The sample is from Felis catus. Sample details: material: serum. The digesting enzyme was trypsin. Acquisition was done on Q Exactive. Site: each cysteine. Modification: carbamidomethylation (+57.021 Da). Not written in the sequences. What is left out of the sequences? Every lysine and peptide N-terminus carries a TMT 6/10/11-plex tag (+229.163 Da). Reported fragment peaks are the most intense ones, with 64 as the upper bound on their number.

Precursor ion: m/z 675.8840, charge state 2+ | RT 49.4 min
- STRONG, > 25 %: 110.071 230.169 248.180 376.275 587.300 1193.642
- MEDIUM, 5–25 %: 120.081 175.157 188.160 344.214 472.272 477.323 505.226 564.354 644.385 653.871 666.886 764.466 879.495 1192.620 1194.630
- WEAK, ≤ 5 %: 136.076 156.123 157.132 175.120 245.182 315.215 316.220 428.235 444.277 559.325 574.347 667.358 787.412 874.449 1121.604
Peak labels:
376.275: y1+ +K
477.323: y2+ +T
564.354: y3+ +S
764.466: y5+ +SI
879.495: y6+ +D
344.214: b1+ +N
472.272: b2+ +Q
587.300: b3+ +D
787.412: b5+ +SI
874.449: b6+ +S
316.220: a1+
444.277: a2+
666.886: parent-H2O++
230.169: tag ion
Candidate: NQDSISTK, high
Mods: only the fixed ones
Chemical formula: C51[13C]8H101N13[15N]2O20
Precursor error: -1.6 ppm
Cleavages seen: 6 of 7
Protein: Albumin (ALB, P49064)
Precursor neutral mass: 1349.753 Da
Termini: one end was not made by the enzyme